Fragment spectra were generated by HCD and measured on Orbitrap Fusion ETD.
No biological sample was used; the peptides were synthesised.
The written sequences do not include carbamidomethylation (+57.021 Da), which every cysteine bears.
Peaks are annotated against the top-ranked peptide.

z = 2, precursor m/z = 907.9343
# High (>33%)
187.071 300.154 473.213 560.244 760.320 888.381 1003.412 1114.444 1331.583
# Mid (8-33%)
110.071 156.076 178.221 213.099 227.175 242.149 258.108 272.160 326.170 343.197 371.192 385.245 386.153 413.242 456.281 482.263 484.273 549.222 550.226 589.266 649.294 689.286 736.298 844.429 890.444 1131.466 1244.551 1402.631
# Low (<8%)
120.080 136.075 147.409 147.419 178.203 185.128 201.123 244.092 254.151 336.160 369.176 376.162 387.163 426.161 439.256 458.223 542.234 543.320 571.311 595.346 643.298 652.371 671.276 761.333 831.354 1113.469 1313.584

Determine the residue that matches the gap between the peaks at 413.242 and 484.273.
The residue matching the gap of 71.031 is alanine (A), residue mass 71.037.

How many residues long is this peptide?
18 amino acid residues.

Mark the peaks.
ion	m/z
b_3	300.154
y_4	473.213
y_5	560.244
y_9	888.381
y_13	1331.583
y_10	1003.412
y_11-17	1114.444
b_2	187.071
y_7	760.320
y_2	213.099
y_14	1402.631
y_1	156.076
b_4	413.242
y_6	689.286
y_12	1244.551
y_11	1131.466
a_3	272.160
internal IL	227.175
internal LQ	242.149
a_4	385.245
b_5	484.273
a_5	456.281
imm H	110.071
y_7 isotope	761.333
b_6	571.311
y_6-18	671.276
imm Y	136.075
internal LA	185.128
a_6	543.320
y_3	376.162
y_11-18	1113.469
y_8	831.354
y_13-18	1313.584
internal QD	244.092
internal SL	201.123
y_5-18	542.234

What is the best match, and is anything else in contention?
GEILASLQDGAAESPYGH (very high, 99%)

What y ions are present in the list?
y1, y2, y3, y4, y5, y6, y7, y8, y9, y10, y11, y12, y13 and y14.

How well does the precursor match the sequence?
The error is +3.2 ppm relative to the theoretical m/z of 907.9314.

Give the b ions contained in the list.
b2, b3, b4, b5 and b6.